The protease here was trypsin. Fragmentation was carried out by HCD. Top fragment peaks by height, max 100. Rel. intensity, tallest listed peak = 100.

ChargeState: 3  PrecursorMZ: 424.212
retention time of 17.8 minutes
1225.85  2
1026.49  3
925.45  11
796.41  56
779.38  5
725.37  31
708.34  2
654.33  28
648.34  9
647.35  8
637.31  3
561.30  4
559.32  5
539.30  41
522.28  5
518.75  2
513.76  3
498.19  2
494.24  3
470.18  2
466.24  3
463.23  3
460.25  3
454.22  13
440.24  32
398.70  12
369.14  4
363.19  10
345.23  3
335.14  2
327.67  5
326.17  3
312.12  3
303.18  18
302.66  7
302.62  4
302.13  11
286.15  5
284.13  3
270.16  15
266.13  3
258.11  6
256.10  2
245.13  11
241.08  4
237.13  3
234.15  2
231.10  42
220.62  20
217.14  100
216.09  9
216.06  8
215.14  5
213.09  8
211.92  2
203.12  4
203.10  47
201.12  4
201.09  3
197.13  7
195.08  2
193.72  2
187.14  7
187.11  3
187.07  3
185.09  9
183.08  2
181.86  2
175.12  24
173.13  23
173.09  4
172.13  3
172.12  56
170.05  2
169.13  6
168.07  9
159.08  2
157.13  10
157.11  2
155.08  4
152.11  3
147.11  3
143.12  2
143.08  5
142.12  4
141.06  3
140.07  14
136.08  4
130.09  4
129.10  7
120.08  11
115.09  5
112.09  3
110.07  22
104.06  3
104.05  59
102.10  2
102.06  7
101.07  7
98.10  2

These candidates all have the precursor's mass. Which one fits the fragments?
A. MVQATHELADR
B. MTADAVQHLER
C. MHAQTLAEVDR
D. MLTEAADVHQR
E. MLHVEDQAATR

Best fit: D

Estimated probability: 99%
Ion assignments: imm Q at 101.07; imm E at 102.06; imm M at 104.05; imm H at 110.07; imm R-17 at 112.09; int AA-28 at 115.09; int AA at 143.08; y1-18 at 157.11; int AD-28 at 159.08; int EA-28 at 173.09; y1 at 175.12; int EA-18 at 183.08; int AD at 187.07; int LT-28 at 187.14; int LT-18 at 197.13; int EA at 201.09; int TE-28 at 203.10; int TE-18 at 213.09; int LT at 215.14; a2 at 217.14; y3^2+ at 220.62; int TE at 231.10; int VH at 237.13; b2 at 245.13; int AAD at 258.11; int HQ at 266.13; y4^2+ at 270.16; int TEA-18 at 284.13; y2-17 at 286.15; int TEA at 302.13; y2 at 303.18; y5^2+ at 327.67; y6^2+ at 363.19; y7^2+ at 398.70; y3 at 440.24; y8-18^2+ at 454.22; y8^2+ at 463.23; y9^2+ at 513.76; y4-17 at 522.28; y4 at 539.30; y5-17 at 637.31; y5 at 654.33; y6-17 at 708.34; y6 at 725.37; y7-17 at 779.38; y7 at 796.41; y8 at 925.45; y9 at 1026.49